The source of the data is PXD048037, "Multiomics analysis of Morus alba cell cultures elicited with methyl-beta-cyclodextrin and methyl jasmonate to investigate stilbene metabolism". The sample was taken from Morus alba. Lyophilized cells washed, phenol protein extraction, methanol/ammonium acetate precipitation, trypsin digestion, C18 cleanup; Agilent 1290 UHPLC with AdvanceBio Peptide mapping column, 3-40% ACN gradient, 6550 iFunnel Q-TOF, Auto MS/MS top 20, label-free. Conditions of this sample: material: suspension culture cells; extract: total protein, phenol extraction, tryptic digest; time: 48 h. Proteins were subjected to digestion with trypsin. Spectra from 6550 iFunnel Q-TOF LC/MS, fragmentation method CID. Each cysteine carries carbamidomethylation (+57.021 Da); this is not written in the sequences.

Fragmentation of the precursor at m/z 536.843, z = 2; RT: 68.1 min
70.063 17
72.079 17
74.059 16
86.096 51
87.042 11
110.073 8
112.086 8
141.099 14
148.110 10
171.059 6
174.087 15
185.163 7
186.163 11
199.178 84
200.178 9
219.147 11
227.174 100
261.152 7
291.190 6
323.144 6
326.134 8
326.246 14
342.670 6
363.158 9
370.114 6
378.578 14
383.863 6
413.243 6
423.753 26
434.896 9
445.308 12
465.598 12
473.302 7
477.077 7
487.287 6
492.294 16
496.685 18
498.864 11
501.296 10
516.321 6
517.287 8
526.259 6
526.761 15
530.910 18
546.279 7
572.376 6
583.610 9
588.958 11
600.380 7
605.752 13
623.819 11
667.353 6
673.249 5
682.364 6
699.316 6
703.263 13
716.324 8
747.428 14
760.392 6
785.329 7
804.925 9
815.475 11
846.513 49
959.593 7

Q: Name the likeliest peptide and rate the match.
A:
1. IIVFVGSPIK [almost certain]

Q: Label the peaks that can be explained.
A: 227.174 is b(2)+; 199.178 is a(2)+; 86.096 is imm L/I; 846.513 is y(8)+; 423.753 is y(8)++; 72.079 is imm V; 70.063 is imm P; 326.246 is b(3)+; 747.428 is y(7)+; 501.296 is y(5)+; 473.302 is b(4)+; 600.380 is y(6)+; 959.593 is y(9)+; 572.376 is b(5)+

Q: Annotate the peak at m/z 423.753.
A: The peak at m/z 423.753 is assigned to y(8)++, which represents the last 8 residues (VFVGSPIK), charge 2+.